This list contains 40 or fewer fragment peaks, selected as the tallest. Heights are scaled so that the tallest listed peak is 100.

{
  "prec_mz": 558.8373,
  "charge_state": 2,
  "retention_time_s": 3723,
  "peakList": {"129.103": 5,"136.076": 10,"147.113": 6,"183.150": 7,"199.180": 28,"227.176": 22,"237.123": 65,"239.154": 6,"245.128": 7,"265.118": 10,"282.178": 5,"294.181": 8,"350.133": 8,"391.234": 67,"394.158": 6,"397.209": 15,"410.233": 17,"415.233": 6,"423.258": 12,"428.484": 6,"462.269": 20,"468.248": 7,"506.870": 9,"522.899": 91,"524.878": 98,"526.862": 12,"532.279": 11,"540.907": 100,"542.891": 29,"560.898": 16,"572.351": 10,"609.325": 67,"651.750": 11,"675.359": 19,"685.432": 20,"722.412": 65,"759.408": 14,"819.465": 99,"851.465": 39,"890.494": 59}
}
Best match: LLAPIADYIK
How sure: very high, 99%
Modified residues: none
Chemical formula: C54H89N11O14
Monoisotopic mass: 1115.6590 Da
Matched intensity: 37%
Protein: Zeta-carotene desaturase (CHLRE_07g314150v5, A8I647)
Position in protein: 305-314
Neutral mass: 1115.660 Da
Order not fixed by the main ion series: A6-D7, Y8-I9
Ion assignments:
129.103 y1-H2O
136.076 immonium Y
147.113 y1
199.180 a2
227.176 b2
350.133 int. ADY
397.209 int. PIAD
410.233 y7++
423.258 y3
609.325 y5
722.412 y6
819.465 y7
890.494 y8
Probably co-isolated: TYEIFAPFK/2 at m/z 558.29, with b2 265.118, y2 294.181, y3 391.234, b3 394.158, y4 462.269, y7 851.465

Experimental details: The sample was prepared from Chlamydomonas reinhardtii. Experimental condition: material: cells, membrane-enriched pellet; treatment: UV-B; time: 16 h; medium: High Salt Medium. Digestion enzyme: trypsin. Data acquired on Q Exactive HF.